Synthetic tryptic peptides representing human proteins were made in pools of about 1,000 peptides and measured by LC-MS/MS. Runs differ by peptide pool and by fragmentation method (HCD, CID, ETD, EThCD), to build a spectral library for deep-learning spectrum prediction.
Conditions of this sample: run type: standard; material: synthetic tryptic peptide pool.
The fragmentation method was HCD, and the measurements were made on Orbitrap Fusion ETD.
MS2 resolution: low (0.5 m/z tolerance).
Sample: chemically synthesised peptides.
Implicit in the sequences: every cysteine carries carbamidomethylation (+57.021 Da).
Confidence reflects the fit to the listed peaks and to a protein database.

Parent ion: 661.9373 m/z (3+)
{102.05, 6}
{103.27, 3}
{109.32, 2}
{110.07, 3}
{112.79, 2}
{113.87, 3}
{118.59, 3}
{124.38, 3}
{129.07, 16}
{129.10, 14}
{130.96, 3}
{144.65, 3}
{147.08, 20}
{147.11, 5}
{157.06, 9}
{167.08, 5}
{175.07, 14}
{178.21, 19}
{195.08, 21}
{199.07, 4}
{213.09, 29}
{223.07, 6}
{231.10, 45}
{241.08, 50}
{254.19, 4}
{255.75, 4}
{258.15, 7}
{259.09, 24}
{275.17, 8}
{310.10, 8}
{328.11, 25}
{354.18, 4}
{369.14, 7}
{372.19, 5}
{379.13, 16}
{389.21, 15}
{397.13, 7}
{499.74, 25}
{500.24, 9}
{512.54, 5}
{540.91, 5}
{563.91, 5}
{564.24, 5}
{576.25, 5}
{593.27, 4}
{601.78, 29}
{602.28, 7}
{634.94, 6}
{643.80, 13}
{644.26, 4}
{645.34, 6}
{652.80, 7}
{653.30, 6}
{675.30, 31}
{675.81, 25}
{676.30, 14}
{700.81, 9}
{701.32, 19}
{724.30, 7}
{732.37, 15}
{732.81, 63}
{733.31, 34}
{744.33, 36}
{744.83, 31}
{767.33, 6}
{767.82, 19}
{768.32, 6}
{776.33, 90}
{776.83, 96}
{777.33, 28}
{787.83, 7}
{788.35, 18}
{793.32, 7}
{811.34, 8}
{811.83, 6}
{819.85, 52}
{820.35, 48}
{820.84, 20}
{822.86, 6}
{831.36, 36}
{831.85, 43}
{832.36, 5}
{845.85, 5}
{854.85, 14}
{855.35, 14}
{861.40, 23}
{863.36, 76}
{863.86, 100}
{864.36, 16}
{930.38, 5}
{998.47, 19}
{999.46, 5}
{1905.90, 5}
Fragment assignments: 863.86 = y15++, 776.83 = b7, 732.81 = b13++, 675.81 = b12++, 861.40 = b15++, 195.08 = b3++, 147.08 = y1, 788.35 = b14-H2O++, 389.21 = b7++ or b3, 854.85 = y15-H2O++
Best candidate: EQMGEAMSDGWEIEEDK (0.85)
Mods: none
Elemental formula: C81H122N20O34S2
Error: +1.4 ppm
Explained intensity: 24%
Cleavages seen: 7 of 16
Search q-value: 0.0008
Neutral mass: 1982.790 Da
Order taken from the database: E1-Q2, G4-M7, S8-E12